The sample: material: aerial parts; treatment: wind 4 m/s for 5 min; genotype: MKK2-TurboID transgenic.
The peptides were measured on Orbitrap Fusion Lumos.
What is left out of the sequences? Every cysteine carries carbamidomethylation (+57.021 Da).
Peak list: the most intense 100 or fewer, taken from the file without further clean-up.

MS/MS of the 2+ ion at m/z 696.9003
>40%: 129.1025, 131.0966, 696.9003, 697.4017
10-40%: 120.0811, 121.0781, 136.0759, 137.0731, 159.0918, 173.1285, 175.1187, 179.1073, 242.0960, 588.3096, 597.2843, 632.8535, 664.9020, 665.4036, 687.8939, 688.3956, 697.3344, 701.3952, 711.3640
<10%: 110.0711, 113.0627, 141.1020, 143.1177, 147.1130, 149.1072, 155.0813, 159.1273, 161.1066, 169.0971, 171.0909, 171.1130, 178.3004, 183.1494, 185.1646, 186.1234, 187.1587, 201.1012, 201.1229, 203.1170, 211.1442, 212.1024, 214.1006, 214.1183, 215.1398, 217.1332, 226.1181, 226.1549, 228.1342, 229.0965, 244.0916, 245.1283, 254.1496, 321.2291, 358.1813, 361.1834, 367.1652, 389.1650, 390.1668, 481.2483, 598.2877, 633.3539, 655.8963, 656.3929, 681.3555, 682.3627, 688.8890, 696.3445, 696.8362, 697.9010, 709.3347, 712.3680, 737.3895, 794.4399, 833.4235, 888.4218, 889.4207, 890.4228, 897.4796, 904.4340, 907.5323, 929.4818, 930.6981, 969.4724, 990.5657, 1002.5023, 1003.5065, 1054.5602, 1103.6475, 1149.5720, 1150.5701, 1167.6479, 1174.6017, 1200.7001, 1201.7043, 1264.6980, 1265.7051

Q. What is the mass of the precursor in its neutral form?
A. Taking the proton mass 1.00728 off the m/z and then multiplying by 2 gives 1391.786 Da.

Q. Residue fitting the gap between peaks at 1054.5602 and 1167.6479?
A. A gap of 113.0877 fits leucine or isoleucine (L/I), residue mass 113.0841.

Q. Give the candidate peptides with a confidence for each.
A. KPLM(+15.99)LITEYLR
Probability correct: 99%

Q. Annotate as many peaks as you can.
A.
mz,ion
696.90,prec²⁺
697.40,prec²⁺ iso1
664.90,prec-CH4SO²⁺
136.08,Y immonium
665.40,prec-CH4SO²⁺ iso1
175.12,y_1
687.89,prec-H2O²⁺
632.85,y_10²⁺
688.40,prec-H2O²⁺ iso1
1200.70,y_10-CH4SO
907.53,y_7
1264.70,y_10
1054.56,y_8
633.35,y_10²⁺ iso1
697.90,prec²⁺ iso2
226.15,b_2
794.44,y_6
681.36,y_5
1201.70,y_10-CH4SO iso1
1103.65,y_9-CH4SO
688.89,prec-H2O²⁺ iso2
990.57,y_8-CH4SO
1265.71,y_10 iso1
1167.65,y_9
682.36,y_5 iso1
321.23,b_3-H2O